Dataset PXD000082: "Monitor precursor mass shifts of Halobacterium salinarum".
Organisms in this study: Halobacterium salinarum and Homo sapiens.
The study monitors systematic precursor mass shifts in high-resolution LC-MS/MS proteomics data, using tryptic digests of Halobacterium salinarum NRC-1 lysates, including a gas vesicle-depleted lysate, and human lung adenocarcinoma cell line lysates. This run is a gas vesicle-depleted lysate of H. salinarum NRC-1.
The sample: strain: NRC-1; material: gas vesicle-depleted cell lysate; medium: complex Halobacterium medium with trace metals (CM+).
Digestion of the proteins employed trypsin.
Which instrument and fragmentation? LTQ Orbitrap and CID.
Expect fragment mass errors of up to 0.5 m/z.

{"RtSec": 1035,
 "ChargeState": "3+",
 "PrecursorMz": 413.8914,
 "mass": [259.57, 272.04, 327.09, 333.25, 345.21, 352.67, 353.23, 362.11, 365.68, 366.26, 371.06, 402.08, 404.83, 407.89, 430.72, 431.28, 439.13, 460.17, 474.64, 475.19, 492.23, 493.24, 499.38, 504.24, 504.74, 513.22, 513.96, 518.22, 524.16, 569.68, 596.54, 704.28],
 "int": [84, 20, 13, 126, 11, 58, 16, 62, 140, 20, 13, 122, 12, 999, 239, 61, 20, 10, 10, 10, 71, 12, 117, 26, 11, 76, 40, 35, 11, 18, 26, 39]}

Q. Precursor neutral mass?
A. A neutral mass of 1238.652 Da follows from (m/z − 1.00728) × 3.

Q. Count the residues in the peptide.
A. It has 10 residues.

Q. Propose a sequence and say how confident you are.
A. ELHRPDFAVR
Assignment confidence: near certain

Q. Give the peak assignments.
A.
407.89: precursor-H2O³⁺
430.72: y7²⁺
365.68: b6-H2O²⁺
333.25: y8³⁺
499.38: y8²⁺
492.23: y4
362.11: b3-H2O
352.67: y6²⁺
704.28: y6
518.22: b4-H2O
493.24: y4 M+1

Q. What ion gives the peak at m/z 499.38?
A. Ion y8²⁺ is the peak at m/z 499.38: the last 8 residues (HRPDFAVR), charge 2+.